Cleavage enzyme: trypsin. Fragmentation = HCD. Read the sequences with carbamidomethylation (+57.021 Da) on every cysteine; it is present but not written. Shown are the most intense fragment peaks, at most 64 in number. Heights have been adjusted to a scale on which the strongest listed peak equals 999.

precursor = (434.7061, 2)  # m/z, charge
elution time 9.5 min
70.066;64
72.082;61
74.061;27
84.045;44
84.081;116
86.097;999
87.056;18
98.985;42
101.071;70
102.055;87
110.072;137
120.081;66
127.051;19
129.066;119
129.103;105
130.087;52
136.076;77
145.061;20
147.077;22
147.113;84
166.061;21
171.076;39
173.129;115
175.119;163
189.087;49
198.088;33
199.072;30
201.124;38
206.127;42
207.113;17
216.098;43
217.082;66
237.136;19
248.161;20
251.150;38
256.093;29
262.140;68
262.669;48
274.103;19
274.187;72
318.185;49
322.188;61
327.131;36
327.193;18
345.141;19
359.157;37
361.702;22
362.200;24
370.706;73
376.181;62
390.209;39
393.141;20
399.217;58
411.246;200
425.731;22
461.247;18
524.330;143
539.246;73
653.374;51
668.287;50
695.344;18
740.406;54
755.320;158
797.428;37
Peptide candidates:
1) LSEYNDK - 99%
Modified residues: none
Formula: C37H57N9O15
Calculated mass: 867.3974 Da
Matched intensity: 49%
Bonds covered: 6 of 6
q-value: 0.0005
Residues whose order the peaks leave open: none
Fragment assignments:
70.066;64 unassigned
72.082;61 unassigned
74.061;27 unassigned
84.045;44 imm. E-H2O
84.081;116 imm. K-NH3
86.097;999 imm. L/I
87.056;18 imm. N
98.985;42 unassigned
101.071;70 unassigned
102.055;87 imm. E
110.072;137 unassigned
120.081;66 unassigned
127.051;19 unassigned
129.066;119 unassigned
129.103;105 y1-H2O+
130.087;52 y1-NH3+
136.076;77 imm. Y
145.061;20 unassigned
147.077;22 unassigned
147.113;84 y1+
166.061;21 unassigned
171.076;39 unassigned
173.129;115 a2+
175.119;163 unassigned
189.087;49 unassigned
198.088;33 unassigned
199.072;30 unassigned
201.124;38 b2+
206.127;42 unassigned
207.113;17 unassigned
216.098;43 unassigned
217.082;66 unassigned
237.136;19 unassigned
248.161;20 unassigned
251.150;38 unassigned
256.093;29 unassigned
262.140;68 y2+
262.669;48 unassigned
274.103;19 unassigned
274.187;72 unassigned
318.185;49 unassigned
322.188;61 unassigned
327.131;36 unassigned
327.193;18 unassigned
345.141;19 unassigned
359.157;37 y3-NH3+
361.702;22 unassigned
362.200;24 unassigned
370.706;73 unassigned
376.181;62 y3+
390.209;39 unassigned
393.141;20 internal YND
399.217;58 unassigned
411.246;200 unassigned
425.731;22 unassigned
461.247;18 unassigned
524.330;143 unassigned
539.246;73 y4+
653.374;51 unassigned
668.287;50 y5+
695.344;18 unassigned
740.406;54 unassigned
755.320;158 y6+
797.428;37 unassigned
Likely also present: AGSEIHVR, 2+, precursor 434.74. Ions: 129.07 = b2+, 175.12 = y1+, 216.10 = b3+, 274.19 = y2+, 345.14 = b4+, 411.25 = y3+, 524.33 = y4+, 653.37 = y5+, 740.41 = y6+, 797.43 = y7+